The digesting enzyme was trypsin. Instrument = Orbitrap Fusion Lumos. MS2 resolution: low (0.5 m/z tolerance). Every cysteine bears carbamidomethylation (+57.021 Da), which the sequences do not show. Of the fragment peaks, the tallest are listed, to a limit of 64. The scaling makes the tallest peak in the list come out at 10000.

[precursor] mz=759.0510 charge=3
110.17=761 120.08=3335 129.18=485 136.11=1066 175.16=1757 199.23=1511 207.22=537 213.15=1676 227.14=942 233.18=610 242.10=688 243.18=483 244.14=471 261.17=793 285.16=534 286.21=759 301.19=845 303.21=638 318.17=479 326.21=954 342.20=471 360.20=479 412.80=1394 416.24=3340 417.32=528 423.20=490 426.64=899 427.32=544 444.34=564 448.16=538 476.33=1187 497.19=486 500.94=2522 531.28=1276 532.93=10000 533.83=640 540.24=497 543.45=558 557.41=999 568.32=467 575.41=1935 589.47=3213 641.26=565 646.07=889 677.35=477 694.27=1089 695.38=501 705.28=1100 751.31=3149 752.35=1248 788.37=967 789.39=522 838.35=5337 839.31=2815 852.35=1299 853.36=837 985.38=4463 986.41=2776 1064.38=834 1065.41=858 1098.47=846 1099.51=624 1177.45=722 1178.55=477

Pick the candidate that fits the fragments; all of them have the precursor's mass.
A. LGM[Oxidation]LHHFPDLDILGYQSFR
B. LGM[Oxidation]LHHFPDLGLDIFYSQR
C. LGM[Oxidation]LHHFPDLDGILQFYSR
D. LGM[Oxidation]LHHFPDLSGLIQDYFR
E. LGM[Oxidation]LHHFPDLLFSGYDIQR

Answer: E
The counts of b and y ions that match are 12 for A, 13 for B, 14 for C, 13 for D and 19 for E.

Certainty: 99%
Matched peaks: y1 175.16 | y2 303.21 | y3 416.24 | y4 531.28 | y5 694.27 | y6 751.31 | y7 838.35 | y8 985.38 | y9 1098.47 | b3 318.17 | b5 568.32 | b6 705.28 | b7 852.35 | b7^2+ 426.64 | b9 1064.38 | b9^2+ 532.93 | b10 1177.45 | b10^2+ 589.47 | b11^2+ 646.07 | y2-H2O 285.16 | a5 540.24 | Imm-F 120.08 | Imm-Y 136.11 | y3 isotope 417.32 | y5 isotope 695.38 | y6 isotope 752.35 | y7 isotope 839.31 | b7 isotope 853.36 | y8 isotope 986.41 | y9 isotope 1099.51 | b10 isotope 1178.55